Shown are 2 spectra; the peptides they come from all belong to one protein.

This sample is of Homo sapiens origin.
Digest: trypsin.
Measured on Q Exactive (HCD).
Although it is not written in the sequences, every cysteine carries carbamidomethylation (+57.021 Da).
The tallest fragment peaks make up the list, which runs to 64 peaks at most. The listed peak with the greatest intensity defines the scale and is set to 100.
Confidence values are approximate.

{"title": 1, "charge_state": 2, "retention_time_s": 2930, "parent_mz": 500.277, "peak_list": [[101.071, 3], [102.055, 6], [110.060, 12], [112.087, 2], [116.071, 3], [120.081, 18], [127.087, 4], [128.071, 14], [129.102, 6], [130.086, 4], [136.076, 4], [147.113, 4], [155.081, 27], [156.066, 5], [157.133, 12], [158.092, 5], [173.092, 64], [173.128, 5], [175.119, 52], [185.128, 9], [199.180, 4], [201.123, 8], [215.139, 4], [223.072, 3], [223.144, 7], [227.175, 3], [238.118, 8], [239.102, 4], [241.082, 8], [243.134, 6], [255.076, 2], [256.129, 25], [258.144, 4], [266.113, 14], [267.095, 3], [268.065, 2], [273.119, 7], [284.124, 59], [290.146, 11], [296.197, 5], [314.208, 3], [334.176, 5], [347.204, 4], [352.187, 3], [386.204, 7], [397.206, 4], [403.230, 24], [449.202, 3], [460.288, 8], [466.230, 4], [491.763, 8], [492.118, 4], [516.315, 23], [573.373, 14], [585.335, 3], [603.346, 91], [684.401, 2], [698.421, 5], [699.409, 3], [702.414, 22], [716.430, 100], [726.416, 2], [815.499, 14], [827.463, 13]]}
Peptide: [Delta:H(2)C(2)]-EQLSLLDR
ID confidence: strong
Labelled peaks: 101.071: Imm-Q; 102.055: Imm-E; 112.087: Imm-R-NH3; 128.071: a_1+; 156.066: b_1+; 158.092: y_1-NH3+; 173.128: internal LS-CO; 175.119: y_1+; 199.180: internal LL-CO; 201.123: internal LS; 227.175: internal LL; 256.129: a_2+; 266.113: b_2-H2O+; 267.095: b_2-NH3+; 273.119: y_2-NH3+; 284.124: b_2+; 290.146: y_2+; 296.197: internal LSL-H2O; 314.208: internal LSL; 386.204: y_3-NH3+; 397.206: b_3+; 403.230: y_3+; 466.230: b_4-H2O+; 491.763: precursor-NH3++; 516.315: y_4+; 585.335: y_5-H2O+; 603.346: y_5+; 698.421: y_6-H2O+; 699.409: y_6-NH3+; 716.430: y_6+; 827.463: y_7-NH3+

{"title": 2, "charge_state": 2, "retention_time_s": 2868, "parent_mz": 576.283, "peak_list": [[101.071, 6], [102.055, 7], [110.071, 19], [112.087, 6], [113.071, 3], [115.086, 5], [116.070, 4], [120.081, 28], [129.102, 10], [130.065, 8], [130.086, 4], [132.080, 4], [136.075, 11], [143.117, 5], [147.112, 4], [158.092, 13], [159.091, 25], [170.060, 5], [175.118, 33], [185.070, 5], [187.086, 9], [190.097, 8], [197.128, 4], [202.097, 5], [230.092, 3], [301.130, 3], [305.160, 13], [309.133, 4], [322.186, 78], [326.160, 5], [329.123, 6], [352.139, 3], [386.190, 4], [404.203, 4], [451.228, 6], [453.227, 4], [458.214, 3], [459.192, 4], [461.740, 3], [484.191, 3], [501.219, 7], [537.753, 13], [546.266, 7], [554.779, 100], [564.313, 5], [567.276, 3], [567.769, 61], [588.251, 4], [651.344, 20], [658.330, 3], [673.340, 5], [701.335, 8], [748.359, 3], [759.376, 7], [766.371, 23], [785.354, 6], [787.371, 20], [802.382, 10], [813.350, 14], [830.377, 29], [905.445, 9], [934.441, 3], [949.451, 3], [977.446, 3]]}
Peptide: [Carbamyl]-WRDSLEFR
ID confidence: strong
Labelled peaks: 102.055: Imm-E; 112.087: Imm-R-NH3; 120.081: Imm-F; 158.092: y_1-NH3+; 159.091: Imm-W; 175.118: y_1+; 202.097: a_1+; 230.092: b_1+; 305.160: y_2-NH3+; 322.186: y_2+; 386.190: b_2+; 451.228: y_3+; 453.227: y_7-NH3++; 461.740: y_7++; 484.191: b_3-NH3+; 501.219: b_3+; 564.313: y_4+; 567.276: precursor-H2O++; 567.769: precursor-NH3++; 588.251: b_4+; 651.344: y_5+; 673.340: a_5+; 701.335: b_5+; 748.359: y_6-H2O+; 766.371: y_6+; 802.382: a_6+; 813.350: b_6-NH3+; 830.377: b_6+; 905.445: y_7-NH3+; 949.451: a_7+; 977.446: b_7+

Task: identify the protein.
Alpha-1-antichymotrypsin (SERPINA3, P01011).

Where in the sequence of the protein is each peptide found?
EQLSLLDR (145-152), WRDSLEFR (299-306).

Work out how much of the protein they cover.
In residues: 16 of 423, or 4%.